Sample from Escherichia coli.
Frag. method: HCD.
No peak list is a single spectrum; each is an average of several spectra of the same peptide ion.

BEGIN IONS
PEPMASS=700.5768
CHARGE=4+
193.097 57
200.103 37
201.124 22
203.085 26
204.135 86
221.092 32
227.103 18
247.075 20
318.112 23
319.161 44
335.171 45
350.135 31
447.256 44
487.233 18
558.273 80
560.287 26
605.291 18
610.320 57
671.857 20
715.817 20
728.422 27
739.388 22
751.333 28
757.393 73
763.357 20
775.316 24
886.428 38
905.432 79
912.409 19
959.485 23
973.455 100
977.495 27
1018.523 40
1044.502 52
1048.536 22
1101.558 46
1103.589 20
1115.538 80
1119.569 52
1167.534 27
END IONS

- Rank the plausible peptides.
  1. AAGYELGKDITLAMDC(diox)AASEFYKDGK (confidence 0.90)
2. AAGYELGKDITLAM(diox)DCAASEFYKDGK (confidence 0.10)
The site of the modification is ambiguous.

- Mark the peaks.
  y2 204.135
y3 319.161
y4 447.256
y5 610.320
y6 757.393
y7 886.428
y8 973.455
y8++ 487.233
y9 1044.502
y10 1115.538
y10++ 558.273
b3 200.103
b6 605.291
b9 905.432
b10 1018.523
b11 1119.569
b11++ 560.287
y14-H2O++ 775.316
b11-H2O 1101.558
int(GY-CO) 193.097
int(AM) 203.085
int(GY) 221.092
int(MD) 247.075
int(AMD) 318.112
int(GYE) 350.135

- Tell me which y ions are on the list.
  y2, y3, y4, y5, y6, y7, y8, y9 and y10.